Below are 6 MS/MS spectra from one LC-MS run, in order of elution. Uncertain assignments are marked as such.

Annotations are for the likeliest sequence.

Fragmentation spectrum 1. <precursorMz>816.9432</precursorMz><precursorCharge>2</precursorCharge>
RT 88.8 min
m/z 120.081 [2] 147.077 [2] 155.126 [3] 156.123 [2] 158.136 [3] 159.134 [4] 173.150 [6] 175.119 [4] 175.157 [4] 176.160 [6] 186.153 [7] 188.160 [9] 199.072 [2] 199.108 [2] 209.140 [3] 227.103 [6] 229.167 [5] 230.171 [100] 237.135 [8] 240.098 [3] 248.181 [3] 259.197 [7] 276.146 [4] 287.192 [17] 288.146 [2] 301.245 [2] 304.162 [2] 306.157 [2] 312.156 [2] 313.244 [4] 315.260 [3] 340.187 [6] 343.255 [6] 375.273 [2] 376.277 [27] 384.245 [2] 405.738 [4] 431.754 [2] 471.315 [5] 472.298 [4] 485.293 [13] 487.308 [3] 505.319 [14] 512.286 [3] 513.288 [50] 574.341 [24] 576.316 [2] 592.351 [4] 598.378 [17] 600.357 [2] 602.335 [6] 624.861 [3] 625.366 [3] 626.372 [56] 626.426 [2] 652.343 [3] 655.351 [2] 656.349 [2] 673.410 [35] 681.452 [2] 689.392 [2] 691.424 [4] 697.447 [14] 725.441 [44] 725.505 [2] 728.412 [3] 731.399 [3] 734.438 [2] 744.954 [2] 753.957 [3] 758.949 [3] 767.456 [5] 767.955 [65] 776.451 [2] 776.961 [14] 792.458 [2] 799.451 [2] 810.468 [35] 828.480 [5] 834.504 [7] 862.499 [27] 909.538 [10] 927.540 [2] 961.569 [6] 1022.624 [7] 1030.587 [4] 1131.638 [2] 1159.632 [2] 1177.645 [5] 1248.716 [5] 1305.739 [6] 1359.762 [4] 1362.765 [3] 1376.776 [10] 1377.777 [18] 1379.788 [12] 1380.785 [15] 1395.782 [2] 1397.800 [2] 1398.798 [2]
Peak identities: 199.108 [internal-PE-CO], 209.140 [internal-VH-CO], 227.103 [internal-PE], 230.171 [tag ion], 237.135 [internal-VH], 259.197 [a1], 287.192 [b1], 340.187 [internal-PEL], 376.277 [y1], 384.245 [b2], 405.738 [y5-H3PO4(2+)], 431.754 [b6(2+)], 485.293 [a3], 487.308 [y2-H2O], 505.319 [y2], 513.288 [b3], 574.341 [y3-H3PO4], 576.316 [internal-PELVH], 598.378 [a4], 624.861 [y9-H3PO4(2+)], 625.366 [y9-H3PO4(2+) isotope], 626.372 [b4], 673.410 [y4-H3PO4], 697.447 [a5], 725.441 [b5], 767.955 [prec-H3PO4(2+)], 810.468 [y5-H3PO4], 834.504 [a6], 862.499 [b6], 909.538 [y6-H3PO4], 961.569 [b7], 1022.624 [y7-H3PO4], 1030.587 [b8-H3PO4], 1159.632 [b9-H3PO4], 1248.716 [y9-H3PO4]
Possible sequences:
1. (tmt)-GPELVHVS(ph)EK(tmt)	99%

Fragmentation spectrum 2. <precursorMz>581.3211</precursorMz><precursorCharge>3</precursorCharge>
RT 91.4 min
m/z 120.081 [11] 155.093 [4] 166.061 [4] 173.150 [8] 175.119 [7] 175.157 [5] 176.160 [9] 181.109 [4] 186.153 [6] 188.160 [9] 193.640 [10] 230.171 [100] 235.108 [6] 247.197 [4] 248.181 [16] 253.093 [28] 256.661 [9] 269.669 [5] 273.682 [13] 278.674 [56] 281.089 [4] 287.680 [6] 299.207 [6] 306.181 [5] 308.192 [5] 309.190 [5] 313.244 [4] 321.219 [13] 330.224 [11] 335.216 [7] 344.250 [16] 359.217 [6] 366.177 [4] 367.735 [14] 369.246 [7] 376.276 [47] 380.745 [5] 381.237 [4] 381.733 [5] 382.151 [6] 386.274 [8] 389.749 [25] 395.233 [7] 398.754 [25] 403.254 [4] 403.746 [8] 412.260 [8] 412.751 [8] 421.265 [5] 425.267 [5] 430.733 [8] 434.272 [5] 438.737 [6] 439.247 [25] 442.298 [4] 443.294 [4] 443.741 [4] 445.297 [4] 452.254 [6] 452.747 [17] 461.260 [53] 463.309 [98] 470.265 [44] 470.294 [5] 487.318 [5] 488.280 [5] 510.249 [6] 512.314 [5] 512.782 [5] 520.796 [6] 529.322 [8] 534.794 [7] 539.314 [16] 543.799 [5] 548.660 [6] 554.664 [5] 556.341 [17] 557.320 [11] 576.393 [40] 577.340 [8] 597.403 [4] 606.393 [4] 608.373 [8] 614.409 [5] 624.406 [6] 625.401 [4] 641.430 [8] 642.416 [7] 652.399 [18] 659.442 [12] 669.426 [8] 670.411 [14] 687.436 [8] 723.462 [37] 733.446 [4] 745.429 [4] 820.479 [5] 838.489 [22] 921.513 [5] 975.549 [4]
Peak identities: 120.081 [F immonium], 193.640 [b1(2+)], 230.171 [tag ion], 278.674 [b3-H3PO4(2+)], 335.216 [b4-H3PO4(2+)], 366.177 [internal-IHD], 376.276 [y1], 386.274 [b1], 403.746 [b5-H3PO4(2+)], 445.297 [y2-H2O], 461.260 [b6-H3PO4(2+)], 463.309 [y2], 470.294 [b2-NH3], 487.318 [b2], 488.280 [y6(2+)], 510.249 [b6(2+)], 534.794 [b7-H3PO4(2+)], 548.660 [prec-H3PO4(3+)], 556.341 [b3-H3PO4], 576.393 [y3], 669.426 [b4-H3PO4], 723.462 [y4], 820.479 [y5-H2O], 838.489 [y5], 921.513 [b6-H3PO4], 975.549 [y6]
Possible sequences:
1. (tmt)-RTS(ph)IHDFLSK(tmt)	98%

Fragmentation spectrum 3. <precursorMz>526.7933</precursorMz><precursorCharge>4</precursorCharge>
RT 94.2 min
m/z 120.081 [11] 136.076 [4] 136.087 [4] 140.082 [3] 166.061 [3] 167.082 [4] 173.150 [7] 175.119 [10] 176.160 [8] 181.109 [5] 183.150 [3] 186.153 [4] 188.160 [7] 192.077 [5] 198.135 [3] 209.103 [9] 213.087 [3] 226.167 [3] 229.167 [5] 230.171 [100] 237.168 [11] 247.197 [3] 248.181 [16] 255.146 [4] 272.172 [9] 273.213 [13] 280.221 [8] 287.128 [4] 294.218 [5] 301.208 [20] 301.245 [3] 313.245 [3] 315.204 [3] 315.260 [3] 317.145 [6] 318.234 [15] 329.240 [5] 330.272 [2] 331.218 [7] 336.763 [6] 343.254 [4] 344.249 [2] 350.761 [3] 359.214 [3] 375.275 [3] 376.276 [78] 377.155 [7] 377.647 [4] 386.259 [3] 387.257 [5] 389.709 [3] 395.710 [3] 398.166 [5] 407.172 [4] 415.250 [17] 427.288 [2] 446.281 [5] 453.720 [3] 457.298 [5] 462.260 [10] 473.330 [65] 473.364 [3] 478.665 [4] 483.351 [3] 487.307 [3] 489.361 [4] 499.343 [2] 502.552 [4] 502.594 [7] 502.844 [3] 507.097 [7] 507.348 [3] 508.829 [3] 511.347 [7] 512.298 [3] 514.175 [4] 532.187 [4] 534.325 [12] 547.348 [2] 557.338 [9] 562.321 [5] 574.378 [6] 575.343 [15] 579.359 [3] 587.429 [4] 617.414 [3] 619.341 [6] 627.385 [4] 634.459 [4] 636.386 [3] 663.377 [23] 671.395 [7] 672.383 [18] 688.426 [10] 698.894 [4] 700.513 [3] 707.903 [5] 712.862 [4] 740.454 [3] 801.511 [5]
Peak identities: 230.171 [tag ion], 237.168 [y2(2+)], 331.218 [b1], 376.276 [y1], 462.260 [b2], 473.330 [y2], 547.348 [a3], 557.338 [b3-H2O], 575.343 [b3], 663.377 [b10-H3PO4(2+)], 688.426 [b4], 698.894 [b11-H3PO4(2+)], 801.511 [b5]
Possible sequences:
1. (tmt)-TMLLLSRS(ph)PDAHPK(tmt)	80%
2. (tmt)-TMLLLS(ph)RSPDAHPK(tmt)	15%
Localization is not certain.

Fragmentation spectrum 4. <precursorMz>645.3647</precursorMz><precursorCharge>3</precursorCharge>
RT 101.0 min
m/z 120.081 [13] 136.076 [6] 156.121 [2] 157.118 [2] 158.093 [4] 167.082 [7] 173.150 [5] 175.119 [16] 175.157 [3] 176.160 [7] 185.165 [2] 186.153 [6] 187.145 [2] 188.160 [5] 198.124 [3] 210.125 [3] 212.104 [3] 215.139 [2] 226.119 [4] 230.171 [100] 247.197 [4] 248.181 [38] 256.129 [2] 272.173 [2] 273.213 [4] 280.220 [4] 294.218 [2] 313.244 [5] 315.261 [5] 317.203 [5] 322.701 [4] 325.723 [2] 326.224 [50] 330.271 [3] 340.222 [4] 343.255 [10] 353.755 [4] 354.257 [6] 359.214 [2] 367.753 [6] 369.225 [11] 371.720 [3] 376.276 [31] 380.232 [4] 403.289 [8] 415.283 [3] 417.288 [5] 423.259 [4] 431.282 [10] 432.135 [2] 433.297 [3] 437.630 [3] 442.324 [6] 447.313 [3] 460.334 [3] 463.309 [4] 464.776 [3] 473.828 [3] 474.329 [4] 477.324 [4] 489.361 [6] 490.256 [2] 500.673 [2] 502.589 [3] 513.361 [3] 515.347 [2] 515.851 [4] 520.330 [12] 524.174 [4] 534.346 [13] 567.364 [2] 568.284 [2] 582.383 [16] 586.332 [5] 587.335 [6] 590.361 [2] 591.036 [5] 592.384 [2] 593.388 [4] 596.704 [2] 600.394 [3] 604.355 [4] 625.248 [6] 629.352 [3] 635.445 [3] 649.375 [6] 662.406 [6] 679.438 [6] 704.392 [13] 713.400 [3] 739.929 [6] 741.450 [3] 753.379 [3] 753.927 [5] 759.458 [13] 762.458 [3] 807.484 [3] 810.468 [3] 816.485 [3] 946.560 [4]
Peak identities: 230.171 [tag ion], 315.261 [a1], 322.701 [y4-H2O(2+)], 343.255 [b1], 371.720 [y5-NH3(2+)], 376.276 [y1], 380.232 [y5(2+)], 442.324 [b2], 477.324 [y2], 513.361 [b3], 534.346 [y3], 582.383 [b4-H3PO4], 662.406 [y4], 679.438 [b5-H3PO4], 741.450 [y5-H2O], 759.458 [y5]
Possible sequences:
1. (tmt)-IVAS(ph)PPSTLPQGTK(tmt)	75%
2. (tmt)-IVASPPS(ph)TLPQGTK(tmt)	10%
3. (tmt)-IVASPPST(ph)LPQGTK(tmt)	10%
Localization is not certain.

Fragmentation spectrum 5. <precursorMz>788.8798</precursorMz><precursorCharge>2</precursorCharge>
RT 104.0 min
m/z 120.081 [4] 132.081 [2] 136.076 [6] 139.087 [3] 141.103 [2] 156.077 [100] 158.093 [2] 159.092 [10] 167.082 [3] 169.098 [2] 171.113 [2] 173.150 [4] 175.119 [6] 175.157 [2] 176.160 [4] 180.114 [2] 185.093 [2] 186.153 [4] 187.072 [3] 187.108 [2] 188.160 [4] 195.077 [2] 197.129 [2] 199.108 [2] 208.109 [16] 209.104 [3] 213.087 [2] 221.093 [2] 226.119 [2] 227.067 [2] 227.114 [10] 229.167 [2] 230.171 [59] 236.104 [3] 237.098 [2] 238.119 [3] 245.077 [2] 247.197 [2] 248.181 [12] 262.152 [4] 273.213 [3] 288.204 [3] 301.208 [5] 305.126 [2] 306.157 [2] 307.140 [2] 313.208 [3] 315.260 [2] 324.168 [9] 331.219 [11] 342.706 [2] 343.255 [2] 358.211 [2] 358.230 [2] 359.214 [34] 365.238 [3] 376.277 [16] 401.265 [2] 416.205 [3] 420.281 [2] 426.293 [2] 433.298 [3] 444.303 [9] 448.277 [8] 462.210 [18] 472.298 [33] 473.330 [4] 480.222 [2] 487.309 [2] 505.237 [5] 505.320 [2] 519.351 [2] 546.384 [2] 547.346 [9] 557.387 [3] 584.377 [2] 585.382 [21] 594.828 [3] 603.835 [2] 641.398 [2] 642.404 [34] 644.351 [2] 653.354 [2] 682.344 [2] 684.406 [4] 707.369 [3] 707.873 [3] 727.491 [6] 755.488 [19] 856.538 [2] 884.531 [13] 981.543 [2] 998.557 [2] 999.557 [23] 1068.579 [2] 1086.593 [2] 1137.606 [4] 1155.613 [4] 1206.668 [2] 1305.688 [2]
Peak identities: 141.103 [internal-PA-CO], 156.077 [y1], 169.098 [internal-PA], 171.113 [internal-LG], 209.104 [y2-H2O], 227.067 [internal-ED-H2O], 227.114 [y2], 230.171 [tag ion], 245.077 [internal-ED], 306.157 [y3-H2O], 324.168 [y3], 331.219 [a1], 359.214 [b1], 444.303 [a2], 472.298 [b2], 480.222 [y5-H3PO4], 557.387 [a3], 585.382 [b3], 642.404 [b4], 727.491 [a5], 755.488 [b5], 856.538 [a6], 884.531 [b6], 981.543 [b7-H2O], 999.557 [b7], 1068.579 [b8-H2O], 1086.593 [b8], 1155.613 [b9-H3PO4]
Possible sequences:
1. (tmt)-ELLGLEDSS(ph)PAH	98%

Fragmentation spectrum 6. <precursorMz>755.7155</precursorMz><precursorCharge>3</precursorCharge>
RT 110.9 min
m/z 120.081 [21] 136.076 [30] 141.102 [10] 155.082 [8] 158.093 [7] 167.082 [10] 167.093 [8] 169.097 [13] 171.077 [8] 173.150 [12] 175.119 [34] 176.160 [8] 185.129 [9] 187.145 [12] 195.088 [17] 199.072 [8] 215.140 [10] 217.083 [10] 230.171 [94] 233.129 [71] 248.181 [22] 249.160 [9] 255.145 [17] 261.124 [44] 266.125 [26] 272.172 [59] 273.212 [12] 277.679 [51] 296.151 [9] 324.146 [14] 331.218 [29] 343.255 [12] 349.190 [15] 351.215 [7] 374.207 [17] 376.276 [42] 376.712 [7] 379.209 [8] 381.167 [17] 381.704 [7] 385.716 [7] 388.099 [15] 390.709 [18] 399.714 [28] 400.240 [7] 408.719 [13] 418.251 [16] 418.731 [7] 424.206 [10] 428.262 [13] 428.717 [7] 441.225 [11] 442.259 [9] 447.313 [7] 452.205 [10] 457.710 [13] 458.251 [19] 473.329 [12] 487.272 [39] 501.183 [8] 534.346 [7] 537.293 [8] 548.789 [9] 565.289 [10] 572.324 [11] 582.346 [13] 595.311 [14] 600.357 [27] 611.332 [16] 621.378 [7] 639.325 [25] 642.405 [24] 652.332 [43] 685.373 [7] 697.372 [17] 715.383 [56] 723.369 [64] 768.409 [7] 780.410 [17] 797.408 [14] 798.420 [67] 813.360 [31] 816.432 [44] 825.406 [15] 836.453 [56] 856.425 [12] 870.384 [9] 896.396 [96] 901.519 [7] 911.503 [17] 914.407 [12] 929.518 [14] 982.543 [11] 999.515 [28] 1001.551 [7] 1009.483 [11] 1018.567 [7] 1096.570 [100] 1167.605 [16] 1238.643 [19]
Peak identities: 136.076 [Y immonium], 141.102 [internal-AP-CO], 158.093 [y1-NH3], 167.093 [internal-GH-CO], 169.097 [internal-AP], 175.119 [y1], 185.129 [internal-LA], 187.145 [internal-TL-CO], 195.088 [internal-GH], 199.072 [internal-DT-H2O], 215.140 [internal-TL], 217.083 [internal-DT], 230.171 [tag ion], 233.129 [internal-PY-CO], 255.145 [y2-NH3], 261.124 [internal-PY], 266.125 [internal-AGH], 272.172 [y2], 296.151 [internal-HW-CO], 324.146 [internal-HW], 331.218 [b1], 374.207 [internal-PYL], 379.209 [internal-LAGH], 381.167 [internal-GHW], 400.240 [b2-H2O], 418.251 [b2], 418.731 [y7(2+)], 441.225 [y3-NH3], 452.205 [internal-AGHW], 458.251 [y3], 487.272 [b3-H3PO4], 548.789 [y9(2+)], 595.311 [y4], 600.357 [b4-H3PO4], 639.325 [internal-PYLAGH], 652.332 [y5], 715.383 [b5-H3PO4], 723.369 [y6], 813.360 [b5], 816.432 [b6-H3PO4], 836.453 [y7], 896.396 [b6-H2O], 914.407 [b6], 929.518 [b7-H3PO4], 999.515 [y8], 1009.483 [b7-H2O], 1096.570 [y9], 1167.605 [y10], 1238.643 [y11]
Possible sequences:
1. (tmt)-TSS(ph)LDTLAAPYLAGHWPR	95%
2. (tmt)-TS(ph)SLDTLAAPYLAGHWPR	5%
Localization is not certain.

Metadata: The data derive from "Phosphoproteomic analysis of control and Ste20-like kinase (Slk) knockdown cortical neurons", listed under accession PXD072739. This sample is of Mus musculus origin. Sample conditions: material: cultured cortical neurons; time: 14-15 days in vitro; medium: Basal Medium Eagle with B-27, FBS, glucose, L-glutamine; extract: phosphopeptide enrichment; mixed conditions: control vector (channels 126-128C) and Slk knockdown shRNA (channels 129N-131). Protease: trypsin. Recorded with HCD fragmentation (instrument: Q Exactive).